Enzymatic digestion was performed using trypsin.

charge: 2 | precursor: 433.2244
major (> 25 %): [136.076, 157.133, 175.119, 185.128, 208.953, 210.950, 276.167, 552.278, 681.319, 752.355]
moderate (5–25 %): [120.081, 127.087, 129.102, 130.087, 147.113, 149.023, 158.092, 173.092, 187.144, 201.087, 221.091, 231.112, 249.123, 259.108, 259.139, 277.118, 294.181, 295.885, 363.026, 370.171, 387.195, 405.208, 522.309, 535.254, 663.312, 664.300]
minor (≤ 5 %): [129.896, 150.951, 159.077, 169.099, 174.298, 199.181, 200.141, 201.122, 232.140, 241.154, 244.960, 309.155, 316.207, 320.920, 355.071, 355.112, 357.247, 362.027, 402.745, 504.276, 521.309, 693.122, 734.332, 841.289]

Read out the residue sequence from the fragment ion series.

Precursor: m/z 433.2244; charge: 2+; neutral mass: 864.434 Da.

y series | from C-terminus | start H2O + H+ (19.018):
y1 175.119: +156.101 = R
y2 276.167: +101.048 = T
y3 405.208: +129.041 = E
y4 552.278: +147.070 = F
y5 681.319: +129.041 = E
y6 752.355: +71.036 = A
Spacing between the final y ion and MH+: 113.09 = L/I

The assignment is LAEFETR, and calculation gives its mass as 864.434 Da. Caveat: nothing in these steps tells L from I.

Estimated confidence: 0.99
Peak identities:
y1 175.12
y2 276.17
y3 405.21
y4 552.28
y5 681.32
y6 752.36
b2 185.13
y1-NH3 158.09
y2-NH3 259.14
y3-H2O 387.20
y4-NH3 535.25
y5-H2O 663.31
y5-NH3 664.30
a2 157.13
internal AE-CO 173.09
internal AE 201.09
internal EF-CO 249.12
internal EF-H2O 259.11
internal EF 277.12
Imm-F 120.08